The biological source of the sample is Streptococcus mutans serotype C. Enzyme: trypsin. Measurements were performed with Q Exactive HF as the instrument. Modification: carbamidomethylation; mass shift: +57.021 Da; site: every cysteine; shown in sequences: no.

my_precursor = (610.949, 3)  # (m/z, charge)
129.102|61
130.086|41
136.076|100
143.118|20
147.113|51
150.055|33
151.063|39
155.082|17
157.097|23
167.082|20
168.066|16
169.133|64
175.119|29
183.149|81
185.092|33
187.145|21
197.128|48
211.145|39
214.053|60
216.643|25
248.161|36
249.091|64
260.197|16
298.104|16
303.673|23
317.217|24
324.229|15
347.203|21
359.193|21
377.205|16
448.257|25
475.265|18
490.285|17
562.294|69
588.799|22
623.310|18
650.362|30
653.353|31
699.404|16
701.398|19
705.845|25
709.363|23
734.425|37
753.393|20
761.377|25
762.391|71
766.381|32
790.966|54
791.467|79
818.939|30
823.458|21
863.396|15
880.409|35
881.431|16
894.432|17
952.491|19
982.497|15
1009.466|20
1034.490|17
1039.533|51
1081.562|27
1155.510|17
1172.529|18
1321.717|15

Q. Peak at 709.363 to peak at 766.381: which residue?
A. The gap comes to 57.018. The residue that fits is glycine (G), residue mass 57.021.

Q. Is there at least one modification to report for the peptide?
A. No, none to report.

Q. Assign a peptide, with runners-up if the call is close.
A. EADFPVYENGFSQATR
Est. probability: 0.99

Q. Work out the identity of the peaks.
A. imm. Y (136.076), y1 (175.119), b3-H2O (298.104), y3 (347.203), y4 (475.265), y5 (562.294), y6 (709.363), y7 (766.381), y8-NH3 (863.396), y9 (1009.466), y10-NH3 (1155.510), y10 (1172.529)
Further peaks fit a co-eluting peptide: VPILFSHSEAVYIETK, 3+, precursor 611.66. Ions: y1 (147.113), b2 (197.128), y2 (248.161), y3 (377.205), y4 (490.285), y5 (653.353), y7 (823.458), y8 (952.491), y9 (1039.533), b10 (1081.562)